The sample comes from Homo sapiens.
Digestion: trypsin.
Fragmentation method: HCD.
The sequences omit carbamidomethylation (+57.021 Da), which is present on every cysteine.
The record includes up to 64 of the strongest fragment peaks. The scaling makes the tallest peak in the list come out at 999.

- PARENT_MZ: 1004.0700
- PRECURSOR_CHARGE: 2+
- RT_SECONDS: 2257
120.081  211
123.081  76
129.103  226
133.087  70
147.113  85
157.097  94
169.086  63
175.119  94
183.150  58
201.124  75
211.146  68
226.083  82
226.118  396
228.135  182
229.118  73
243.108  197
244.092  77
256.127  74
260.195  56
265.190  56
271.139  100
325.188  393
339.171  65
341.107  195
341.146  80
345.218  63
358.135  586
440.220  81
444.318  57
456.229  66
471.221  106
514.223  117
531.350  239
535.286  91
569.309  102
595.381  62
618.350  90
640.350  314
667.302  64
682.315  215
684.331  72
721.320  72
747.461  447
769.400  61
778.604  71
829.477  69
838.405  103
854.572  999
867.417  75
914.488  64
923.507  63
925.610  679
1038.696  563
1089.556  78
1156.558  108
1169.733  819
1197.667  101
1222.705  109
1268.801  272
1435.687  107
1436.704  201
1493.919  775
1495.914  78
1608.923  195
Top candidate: [Carbamyl]-INQDPQVMLAPLISIALK
Estimated confidence: 99%
Modified residues: carbamylation on the N-terminus | Calculated monoisotopic mass: 2006.1234 Da | Bond coverage: 12 of 17 | Residues whose order the peaks leave open: Q3-D4, P5-Q6, P11-I13, I15-A16
Assignments: 129.103 (a_1+), 147.113 (y_1+), 157.097 (b_1+), 183.150 (internal PL-CO), 201.124 (internal IS), 211.146 (internal PL), 226.118 (internal PQ), 228.135 (internal QV), 243.108 (internal NQ), 244.092 (internal QD), 260.195 (y_2+), 271.139 (b_2+), 325.188 (internal PQV), 341.146 (internal QDP), 358.135 (internal NQD), 444.318 (y_4+), 456.229 (internal PQVM), 514.223 (b_4+), 531.350 (y_5+), 569.309 (internal PQVML), 595.381 (internal PLISIA), 640.350 (internal PQVMLA), 721.320 (b_6-H2O+), 747.461 (y_14++), 838.405 (b_7+), 854.572 (y_8+), 925.610 (y_9+), 1038.696 (y_10+), 1169.733 (y_11+), 1268.801 (y_12+), 1493.919 (y_14+)